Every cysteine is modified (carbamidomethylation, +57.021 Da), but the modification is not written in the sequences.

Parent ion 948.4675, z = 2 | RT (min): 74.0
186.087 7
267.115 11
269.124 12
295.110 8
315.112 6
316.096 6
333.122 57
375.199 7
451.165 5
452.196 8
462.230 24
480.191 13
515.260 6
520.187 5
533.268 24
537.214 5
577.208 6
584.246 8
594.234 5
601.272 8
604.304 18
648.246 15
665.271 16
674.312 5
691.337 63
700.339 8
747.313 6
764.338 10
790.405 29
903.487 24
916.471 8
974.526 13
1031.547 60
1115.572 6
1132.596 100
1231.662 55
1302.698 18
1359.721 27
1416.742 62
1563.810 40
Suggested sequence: NAM[+15.9949]FGGAVTGALVSAASNNK (confidence 0.99)
Calculated monoisotopic mass: 1894.9207 Da
Share of listed intensity explained: 98%
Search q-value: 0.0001
Protein match: Outer envelope pore protein 16, chloroplastic (OEP16, Q41050)
Taxon: Pisum sativum
Stretches of unproven order: N1-A2, N18-K20
Annotation: 1132.596 y12; 691.337 y7; 1416.742 y16; 1031.547 y11; 333.122 b3; 1231.662 y13; 1563.810 y17; 790.405 y8; 1359.721 y15; 533.268 y5; 462.230 y4; 903.487 y9; 604.304 y6; 1302.698 y14; 665.271 b7; 648.246 b7-NH3; 974.526 y10; 480.191 b4; 269.124 b3-CH4SO; 267.115 internal-M[+15.9949]F-CO; 764.338 b8; 295.110 internal-M[+15.9949]F; 601.272 b7-CH4SO; 452.196 a4; 916.471 prec-CH4SO^2; 700.339 b8-CH4SO; 186.087 b2; 375.199 y3; 315.112 b3-H2O; 577.208 b6-NH3; 747.313 b8-NH3; 515.260 y5-H2O; 1115.572 y12-NH3; 316.096 b3-NH3; 674.312 y7-NH3; 520.187 b5-NH3; 537.214 b5; 594.234 b6

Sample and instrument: The sample was obtained from Lathyrus oleraceus. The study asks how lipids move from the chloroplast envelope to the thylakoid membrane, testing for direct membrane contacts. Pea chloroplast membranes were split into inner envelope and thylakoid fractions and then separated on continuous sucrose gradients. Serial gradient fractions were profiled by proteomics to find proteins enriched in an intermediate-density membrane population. Digest: trypsin. Data acquired on Orbitrap Eclipse.